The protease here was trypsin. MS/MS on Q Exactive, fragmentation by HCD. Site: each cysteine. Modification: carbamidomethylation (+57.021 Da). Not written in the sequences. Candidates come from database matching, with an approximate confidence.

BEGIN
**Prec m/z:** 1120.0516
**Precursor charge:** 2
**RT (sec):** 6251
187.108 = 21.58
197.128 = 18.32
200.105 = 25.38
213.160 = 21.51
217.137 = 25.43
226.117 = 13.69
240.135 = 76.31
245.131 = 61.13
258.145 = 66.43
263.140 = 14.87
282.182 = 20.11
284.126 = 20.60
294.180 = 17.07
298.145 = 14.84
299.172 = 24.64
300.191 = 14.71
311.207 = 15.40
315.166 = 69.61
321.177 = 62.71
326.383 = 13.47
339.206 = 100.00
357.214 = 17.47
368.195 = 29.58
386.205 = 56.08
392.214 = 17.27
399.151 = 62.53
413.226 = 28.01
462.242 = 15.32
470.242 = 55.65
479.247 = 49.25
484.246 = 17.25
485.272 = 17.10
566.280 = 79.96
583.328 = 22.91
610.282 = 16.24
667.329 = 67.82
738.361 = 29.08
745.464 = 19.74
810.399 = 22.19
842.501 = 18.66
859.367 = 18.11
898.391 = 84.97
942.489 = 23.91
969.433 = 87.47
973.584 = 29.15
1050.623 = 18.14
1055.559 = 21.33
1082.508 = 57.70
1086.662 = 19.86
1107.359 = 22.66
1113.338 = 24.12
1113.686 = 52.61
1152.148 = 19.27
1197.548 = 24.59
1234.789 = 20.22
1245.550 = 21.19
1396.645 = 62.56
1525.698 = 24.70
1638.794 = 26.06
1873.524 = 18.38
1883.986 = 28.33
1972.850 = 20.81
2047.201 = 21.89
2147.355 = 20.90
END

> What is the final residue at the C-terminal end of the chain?
Lysine, symbol K.

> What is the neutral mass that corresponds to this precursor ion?
2238.089 Da, i.e. (m/z − 1.00728) × 2.

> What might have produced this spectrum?
GLSVLMLEAQDLACATSSASSK - 99%

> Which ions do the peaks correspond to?
321.177 (y3+), 392.214 (y4+), 479.247 (y5+), 566.280 (y6+), 667.329 (y7+), 738.361 (y8+), 898.391 (y9+), 969.433 (y10+), 1082.508 (y11+), 1197.548 (y12+), 1396.645 (y14+), 1525.698 (y15+), 1638.794 (y16+), 258.145 (b3+), 357.214 (b4+), 240.135 (b3-H2O+), 339.206 (b4-H2O+), 583.328 (b6-H2O+), 187.108 (internal SV), 200.105 (internal AQ), 213.160 (internal VL), 217.137 (internal LM-CO), 245.131 (internal LM), 282.182 (internal LSV-H2O), 300.191 (internal LSV)

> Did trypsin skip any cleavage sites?
Missed sites: 0.